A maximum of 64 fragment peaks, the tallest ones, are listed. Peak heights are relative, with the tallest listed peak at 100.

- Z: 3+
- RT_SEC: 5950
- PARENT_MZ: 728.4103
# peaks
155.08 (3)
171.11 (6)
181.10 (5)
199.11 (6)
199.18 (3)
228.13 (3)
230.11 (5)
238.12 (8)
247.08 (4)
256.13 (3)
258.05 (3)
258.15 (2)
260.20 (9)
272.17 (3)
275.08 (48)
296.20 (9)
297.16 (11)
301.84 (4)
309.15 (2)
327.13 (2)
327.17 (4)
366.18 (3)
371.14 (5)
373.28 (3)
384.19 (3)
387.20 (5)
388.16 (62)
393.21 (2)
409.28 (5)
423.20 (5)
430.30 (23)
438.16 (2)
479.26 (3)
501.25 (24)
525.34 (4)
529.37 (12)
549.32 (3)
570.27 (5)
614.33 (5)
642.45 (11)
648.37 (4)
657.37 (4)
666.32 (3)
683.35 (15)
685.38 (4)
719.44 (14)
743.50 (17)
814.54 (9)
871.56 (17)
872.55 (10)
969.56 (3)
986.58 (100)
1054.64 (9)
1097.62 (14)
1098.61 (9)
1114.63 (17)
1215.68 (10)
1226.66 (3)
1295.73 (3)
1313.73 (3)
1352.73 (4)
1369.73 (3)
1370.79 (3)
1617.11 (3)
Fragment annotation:
m/z 155.08: int GP
m/z 171.11: int LG
m/z 181.10: int PT-H2O
m/z 199.11: int PT
m/z 230.11: int TQ
m/z 238.12: int GPT-H2O
m/z 247.08: a2
m/z 256.13: int GPT
m/z 258.05: b2-NH3
m/z 260.20: y2
m/z 275.08: b2
m/z 309.15: int PTQ-H2O
m/z 327.17: int PTQ
m/z 371.14: b3-NH3
m/z 373.28: y3
m/z 384.19: int GPTQ
m/z 387.20: int C(cam)LI
m/z 388.16: b3
m/z 430.30: y4
m/z 501.25: b4
m/z 529.37: y5
m/z 614.33: b5
m/z 642.45: y6
m/z 683.35: b6-H2O
m/z 685.38: y14 2+
m/z 743.50: y7
m/z 814.54: y8
m/z 871.56: y9
m/z 969.56: y10-NH3
m/z 986.58: y10
m/z 1097.62: y11-NH3
m/z 1114.63: y11
m/z 1215.68: y12
m/z 1352.73: y14-NH3
Leading candidate: NC(cam)LILSLGPTQN(deam)GATLVGLIK
Match confidence: secure
Formula: C96H167N25O30S
Monoisotopic mass: 2182.2031 Da
Matched intensity: 77%
Bond coverage: 16 of 20
Order not shown by the fragments: N1-C2, S6-L7, G8-P9, I20-K21

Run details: The specimen is from Sordaria macrospora. Conditions of this sample: strain: R19027 (wild type); genotype: wild type; genome: PRJNA391581; material: mycelium; time: 7 days; medium: BMM liquid medium; method: trypsin digestion, pH 8. Proteins were subjected to digestion with trypsin.